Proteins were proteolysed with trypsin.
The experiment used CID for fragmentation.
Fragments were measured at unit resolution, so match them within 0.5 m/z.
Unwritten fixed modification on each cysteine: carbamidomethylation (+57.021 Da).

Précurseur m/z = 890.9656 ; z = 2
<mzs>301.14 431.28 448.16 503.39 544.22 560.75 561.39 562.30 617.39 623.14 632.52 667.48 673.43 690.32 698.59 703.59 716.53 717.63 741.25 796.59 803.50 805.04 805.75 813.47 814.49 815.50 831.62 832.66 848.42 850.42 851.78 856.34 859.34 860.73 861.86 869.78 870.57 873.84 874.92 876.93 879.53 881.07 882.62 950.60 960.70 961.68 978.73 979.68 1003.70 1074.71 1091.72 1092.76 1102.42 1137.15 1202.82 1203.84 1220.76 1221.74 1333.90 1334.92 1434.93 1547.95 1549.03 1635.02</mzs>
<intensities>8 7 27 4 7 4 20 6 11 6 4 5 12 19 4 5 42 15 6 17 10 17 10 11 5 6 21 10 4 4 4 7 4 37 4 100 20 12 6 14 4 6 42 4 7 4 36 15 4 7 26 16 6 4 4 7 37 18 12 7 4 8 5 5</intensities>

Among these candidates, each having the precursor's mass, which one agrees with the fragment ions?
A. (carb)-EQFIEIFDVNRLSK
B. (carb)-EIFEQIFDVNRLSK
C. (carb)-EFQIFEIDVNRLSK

A. Matched b and y ions: 20 for A, 15 for B and 15 for C.

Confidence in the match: 90%
Annotation:
mz,ion
503.39,y4
617.39,y5 +N
716.53,y6 +V
831.62,y7 +D
978.73,y8 +F
1091.72,y9 +I
1220.76,y10 +E
1333.90,y11 +I
667.48,y11 2+
741.25,y12 2+ +F
805.04,y13 2+ +Q
301.14,b2 +(carb)-EQ
448.16,b3 +F
561.39,b4 +I
690.32,b5 +E
803.50,b6 +I
950.60,b7 +F
1434.93,b11
1547.95,b12 +L
1635.02,b13 +S
698.59,y6-H2O
813.47,y7-H2O
960.70,y8-H2O
1074.71,y9-NH3
1202.82,y10-H2O
1203.84,y10-NH3
431.28,b3-NH3
544.22,b4-NH3
673.43,b5-NH3
562.30,b4 isotope
717.63,y6 isotope
832.66,y7 isotope
979.68,y8 isotope
1092.76,y9 isotope
1221.74,y10 isotope
1334.92,y11 isotope
1549.03,b12 isotope